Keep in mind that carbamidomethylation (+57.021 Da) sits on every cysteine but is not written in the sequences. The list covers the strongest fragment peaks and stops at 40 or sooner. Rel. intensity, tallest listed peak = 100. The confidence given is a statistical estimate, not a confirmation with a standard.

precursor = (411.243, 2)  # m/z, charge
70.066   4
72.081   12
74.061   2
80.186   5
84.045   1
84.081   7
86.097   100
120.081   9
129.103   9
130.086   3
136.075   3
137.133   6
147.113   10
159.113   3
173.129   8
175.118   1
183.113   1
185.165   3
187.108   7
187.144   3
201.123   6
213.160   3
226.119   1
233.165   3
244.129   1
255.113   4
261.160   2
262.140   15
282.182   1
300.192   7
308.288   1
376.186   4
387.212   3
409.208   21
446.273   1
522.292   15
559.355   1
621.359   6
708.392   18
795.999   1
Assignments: 72.081 [V immonium], 84.081 [K-NH3 immonium], 86.097 [L/I immonium], 120.081 [F immonium], 129.103 [y1-H2O], 130.086 [y1-NH3], 147.113 [y1], 159.113 [internal SV-CO], 173.129 [a2], 183.113 [b2-H2O], 185.165 [internal VL-CO], 187.108 [internal SV], 201.123 [b2], 213.160 [internal VL], 233.165 [internal LF-CO], 244.129 [y2-H2O], 261.160 [internal LF], 262.140 [y2], 282.182 [b3-H2O], 300.192 [b3], 376.186 [internal LFD], 409.208 [y3], 522.292 [y4], 621.359 [y5], 708.392 [y6]
Sequence: ISVLFDK
Chance of being right: 99%
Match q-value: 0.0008
Measured neutral mass: 820.471 Da

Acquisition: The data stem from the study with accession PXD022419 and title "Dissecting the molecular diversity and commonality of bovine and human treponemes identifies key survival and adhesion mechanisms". Conditions of this sample: organism: Treponema phagedenis; material: cell pellet. Digestion protease: trypsin. Data acquired on Q Exactive.